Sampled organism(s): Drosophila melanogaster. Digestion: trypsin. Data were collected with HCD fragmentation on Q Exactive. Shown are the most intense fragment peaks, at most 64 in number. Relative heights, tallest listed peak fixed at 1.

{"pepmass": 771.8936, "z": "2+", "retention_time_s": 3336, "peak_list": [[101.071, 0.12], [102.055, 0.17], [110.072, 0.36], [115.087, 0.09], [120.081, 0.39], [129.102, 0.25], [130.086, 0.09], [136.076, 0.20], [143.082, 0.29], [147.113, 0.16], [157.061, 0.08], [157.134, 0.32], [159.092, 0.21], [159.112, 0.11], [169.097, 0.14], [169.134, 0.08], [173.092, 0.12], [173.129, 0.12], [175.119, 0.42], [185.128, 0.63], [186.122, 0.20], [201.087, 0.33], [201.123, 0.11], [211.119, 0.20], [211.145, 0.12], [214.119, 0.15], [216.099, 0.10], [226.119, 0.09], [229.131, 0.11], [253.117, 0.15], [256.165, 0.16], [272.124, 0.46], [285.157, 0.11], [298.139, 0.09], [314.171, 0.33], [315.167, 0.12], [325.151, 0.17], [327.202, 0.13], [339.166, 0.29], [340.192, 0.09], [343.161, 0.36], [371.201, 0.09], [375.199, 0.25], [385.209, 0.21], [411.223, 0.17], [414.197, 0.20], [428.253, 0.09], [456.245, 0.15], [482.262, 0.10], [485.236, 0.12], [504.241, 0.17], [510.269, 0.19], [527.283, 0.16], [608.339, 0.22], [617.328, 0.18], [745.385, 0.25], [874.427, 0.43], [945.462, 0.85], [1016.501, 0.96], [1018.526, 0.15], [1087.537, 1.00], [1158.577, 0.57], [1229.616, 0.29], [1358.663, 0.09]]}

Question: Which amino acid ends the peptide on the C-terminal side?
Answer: Arginine (R)

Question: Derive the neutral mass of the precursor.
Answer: The neutral mass is 1541.773 Da, from (m/z − 1.00728) × 2.

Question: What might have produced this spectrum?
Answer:
* LAEAAAAAEQLEAER 0.99

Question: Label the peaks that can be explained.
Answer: 101.071 [Imm-Q], 102.055 [Imm-E], 115.087 [internal AA-CO], 143.082 [internal AA], 157.134 [a2], 173.092 [internal AE-CO], 175.119 [y1], 185.128 [b2], 201.087 [internal AE], 214.119 [internal AAA], 272.124 [internal AEA], 285.157 [internal AAAA], 314.171 [b3], 343.161 [internal AEAA], 375.199 [y3], 385.209 [b4], 428.253 [a5], 456.245 [b5], 504.241 [y4], 527.283 [b6], 617.328 [y5], 745.385 [y6], 874.427 [y7], 945.462 [y8], 1016.501 [y9], 1087.537 [y10], 1158.577 [y11], 1229.616 [y12], 1358.663 [y13]

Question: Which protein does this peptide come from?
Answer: Beag (beag, Q9VHH8), residues 204 to 218.

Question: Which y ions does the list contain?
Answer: y1, y3, y4, y5, y6, y7, y8, y9, y10, y11, y12 and y13.